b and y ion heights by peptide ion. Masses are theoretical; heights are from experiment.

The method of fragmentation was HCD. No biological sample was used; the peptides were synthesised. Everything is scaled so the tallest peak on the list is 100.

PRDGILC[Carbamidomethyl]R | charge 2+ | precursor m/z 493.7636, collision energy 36
175.119	75	y1
254.161	45	b2
326.692	1	b6++
335.150	13	y2
369.188	24	b3
406.708	1	b7++
426.210	13	b4
445.237	27	y7++
539.294	56	b5
561.318	5	y4
618.339	100	y5
652.378	55	b6
733.366	97	y6
812.408	11	b7

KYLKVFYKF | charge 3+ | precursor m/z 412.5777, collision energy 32
166.086	69	y1
267.176	1	b4++
292.166	98	b2
294.181	100	y2
302.660	7	y4++
316.710	4	b5++
352.194	1	y5++
390.244	1	b6++
405.250	45	b3
416.242	16	y6++
457.245	63	y3
471.776	3	b7++
472.784	10	y7++
533.345	22	b4
535.823	1	b8++
554.315	19	y8++
604.313	49	y4
632.413	3	b5
703.381	20	y5
779.481	9	b6
831.476	23	y6
942.545	4	b7
944.560	5	y7

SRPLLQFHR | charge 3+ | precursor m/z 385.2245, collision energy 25
156.593	4	y2++
175.119	17	y1
227.642	2	b4++
230.127	8	y3++
244.140	7	b2
284.184	8	b5++
294.156	3	y4++
312.178	24	y2
341.193	2	b3
348.214	5	b6++
350.698	2	y5++
407.240	1	y6++
421.748	1	b7++
454.277	100	b4
455.767	4	y7++
459.246	70	y3
490.277	1	b8++
533.817	1	y8++
567.361	45	b5
587.305	38	y4
695.420	11	b6
700.389	3	y5
813.473	1	y6
842.488	2	b7

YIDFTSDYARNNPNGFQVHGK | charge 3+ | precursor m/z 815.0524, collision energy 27
147.113	2	y1
204.134	4	y2
277.155	19	b2
341.193	11	y3
392.182	24	b3
440.262	2	y4
492.257	6	y9++
539.250	2	b4
568.320	2	y5
640.298	2	b5
684.350	3	y12++
715.389	2	y6
719.869	4	y13++
772.410	4	y7
801.400	12	y14++
842.357	1	b7
858.914	7	y15++
902.430	30	y16++
952.954	34	y17++
983.506	8	y9
1002.448	1	b17++
1026.488	25	y18++
1084.001	100	y19++
1140.543	8	y20++
1211.592	1	y11
1460.644	2	b12

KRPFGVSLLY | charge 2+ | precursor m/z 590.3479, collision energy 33
182.081	39	y1
285.203	9	b2
293.677	1	b5++
295.165	37	y2
343.211	5	b6++
386.727	19	b7++
408.249	1	y3
443.269	59	b8++
495.281	1	y4
499.811	32	b9++
529.325	5	b4
586.346	5	b5
685.414	22	b6
772.446	27	b7
885.531	100	b8
895.492	2	y8
998.615	28	b9
1051.594	2	y9

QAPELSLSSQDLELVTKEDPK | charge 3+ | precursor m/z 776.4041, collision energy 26
147.113	2	y1
200.103	25	b2
244.166	100	y2
297.156	1	b3
359.193	1	y3
465.269	1	y8++
616.330	2	y5
717.378	7	y6
751.391	7	y13++
794.907	27	y14++
816.446	5	y7
851.449	20	y15++
894.965	46	y16++
929.530	4	y8
951.507	21	y17++
1016.028	6	y18++
1042.523	12	b19++
1064.555	66	y19++

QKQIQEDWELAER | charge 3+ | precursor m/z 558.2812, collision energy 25
175.119	7	y1
188.103	1	y3++
244.645	7	y4++
304.162	12	y2
309.166	2	y5++
313.685	3	b5++
375.199	57	y3
378.206	2	b6++
385.219	5	b3
402.206	13	y6++
435.719	9	b7++
459.719	1	y7++
488.283	100	y4
498.303	7	b4
528.759	9	b8++
588.270	4	y9++
593.280	15	b9++
617.325	85	y5
626.362	5	b5
649.822	4	b10++
755.405	5	b6
772.889	6	y12++
803.405	41	y6
870.432	21	b7
918.432	22	y7
1047.474	23	y8
1056.511	6	b8
1185.553	5	b9

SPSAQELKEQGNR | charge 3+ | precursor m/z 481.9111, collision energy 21
175.119	1	y1
185.092	18	b2
272.124	3	b3
302.146	1	y5++
343.161	3	b4
346.183	3	y3
366.193	4	y6++
421.224	1	b8++
422.735	11	y7++
471.220	2	b5
474.242	3	y4
485.746	2	b9++
487.257	8	y8++
549.775	2	b10++
551.286	18	y9++
586.805	18	y10++
600.262	4	b6
603.284	5	y5
630.321	100	y11++
635.307	1	b12++
678.847	7	y12++
713.346	2	b7
731.379	1	y6
841.441	1	b8
844.464	1	y7
973.506	1	y8